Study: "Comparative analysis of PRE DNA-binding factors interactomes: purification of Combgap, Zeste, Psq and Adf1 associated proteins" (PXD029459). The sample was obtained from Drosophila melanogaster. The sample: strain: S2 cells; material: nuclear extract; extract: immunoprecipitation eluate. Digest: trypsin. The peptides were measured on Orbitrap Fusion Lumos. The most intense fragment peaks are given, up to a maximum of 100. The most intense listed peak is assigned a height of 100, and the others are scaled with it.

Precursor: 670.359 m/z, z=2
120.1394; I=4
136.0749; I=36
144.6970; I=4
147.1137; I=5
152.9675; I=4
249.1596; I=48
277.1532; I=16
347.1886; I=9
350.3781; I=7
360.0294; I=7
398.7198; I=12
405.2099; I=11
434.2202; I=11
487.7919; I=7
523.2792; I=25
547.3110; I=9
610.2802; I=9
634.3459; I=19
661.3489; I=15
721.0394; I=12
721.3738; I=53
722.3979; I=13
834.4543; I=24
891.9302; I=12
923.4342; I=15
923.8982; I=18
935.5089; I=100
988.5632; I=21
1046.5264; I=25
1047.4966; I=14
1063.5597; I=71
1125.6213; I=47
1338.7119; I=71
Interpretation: YLQTLSSISAEK, probability 99%
Formula: C59H98N14O21 | Monoisotopic mass: 1338.7031 Da | Bond coverage: 9 of 11 | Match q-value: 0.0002 | Source protein: Mec2 (Mec2, Q9VWL0) | Residues: 286-297 | Measured neutral mass: 1338.703 Da
Identified fragments: 147.1137 (y1 +K); 347.1886 (y3 +AE); 434.2202 (y4 +S); 547.3110 (y5 +I); 634.3459 (y6 +S); 721.3738 (y7 +S); 834.4543 (y8 +L); 935.5089 (y9 +T); 1063.5597 (y10 +Q); 277.1532 (b2 +YL); 405.2099 (b3 +Q); 1046.5264 (y10-NH3); 523.2792 (y10-H2O(2+)); 249.1596 (a2); 661.3489 (parent-H2O(2+)); 136.0749 (imm Y)